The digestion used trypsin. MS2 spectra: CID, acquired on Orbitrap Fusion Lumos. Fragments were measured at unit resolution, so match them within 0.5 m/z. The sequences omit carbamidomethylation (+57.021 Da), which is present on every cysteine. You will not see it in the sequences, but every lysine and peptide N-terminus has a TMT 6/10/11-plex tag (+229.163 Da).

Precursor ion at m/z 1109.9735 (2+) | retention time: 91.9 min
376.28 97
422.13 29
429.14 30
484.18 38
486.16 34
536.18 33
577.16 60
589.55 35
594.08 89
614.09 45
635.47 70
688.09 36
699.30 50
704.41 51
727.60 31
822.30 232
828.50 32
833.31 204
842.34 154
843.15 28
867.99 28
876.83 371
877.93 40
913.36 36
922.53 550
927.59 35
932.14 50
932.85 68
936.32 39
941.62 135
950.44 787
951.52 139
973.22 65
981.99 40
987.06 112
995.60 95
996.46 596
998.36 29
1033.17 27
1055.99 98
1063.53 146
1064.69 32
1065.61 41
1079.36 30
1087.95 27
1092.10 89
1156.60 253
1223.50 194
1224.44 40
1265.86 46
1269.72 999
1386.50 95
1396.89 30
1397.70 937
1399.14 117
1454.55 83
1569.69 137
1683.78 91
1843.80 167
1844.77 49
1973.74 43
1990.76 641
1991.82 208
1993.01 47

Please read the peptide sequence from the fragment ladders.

The precursor ion (m/z 1109.9735, charge 2+) has a neutral mass of 2217.932 Da.

y ladder, read from the C-terminal end, beginning with water plus a proton (19.018):
y ion 376.28: +357.26 = perhaps K(+229.16)
y ion 536.18: +159.90 = C(+57.02)
y ion 822.30: +286.12 = a gap, not read here
y ion 950.44: +128.14 = Q
y ion 1063.53: +113.09 = L/I
y ion 1223.50: +159.97 = C(+57.02)
y ion 1386.50: +163.00 = Y
Last y ion to MH+: 832.44 = a gap, not read here

b series, read from the N-terminus, starting from a proton (1.007):
b2 429.14: +428.13 = a gap that may be A + Q, after taking off the terminal +229.16 (this step gives no order)
b3 589.55: +160.41 = C(+57.02)
b4 704.41: +114.86 = D
b5 833.31: +128.90 = E
b6 996.46: +163.15 = Y
b7 1156.60: +160.14 = C(+57.02)
b8 1269.72: +113.12 = L/I
b9 1397.70: +127.98 = Q
b10 1454.55: +56.85 = G
b11 1569.69: +115.14 = D
b12 1683.78: +114.09 = N
b13 1843.80: +160.02 = C(+57.02)
b14 1990.76: +146.96 = F
From: last b ion; to: whole peptide (MH+ - H2O); difference: 210.17 = a gap that may be L/I + P (this step gives no order)

From these steps alone: <428.13>CDEYCLQGDNCF<210.17>. Mass does not tell L from I, so L stands for either.

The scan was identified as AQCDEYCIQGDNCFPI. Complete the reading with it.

- [TMT6plex]-AQ: calculated 428.259, observed 428.13
- PI: calculated 210.137, observed 210.17
The whole peptide comes to 2217.933 Da, against 2217.932 measured.

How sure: 99%
Peak assignments: 376.28 y3; 429.14 b2; 536.18 y4; 589.55 b3; 704.41 b4; 822.30 y7; 833.31 b5; 950.44 y8; 951.52 y8 13C; 996.46 b6; 1063.53 y9; 1064.69 y9 13C; 1156.60 b7; 1223.50 y10; 1224.44 y10 13C; 1269.72 b8; 1386.50 y11; 1397.70 b9; 1454.55 b10; 1569.69 b11; 1683.78 b12; 1843.80 b13; 1844.77 b13 13C; 1973.74 b14-NH3; 1990.76 b14; 1991.82 b14 13C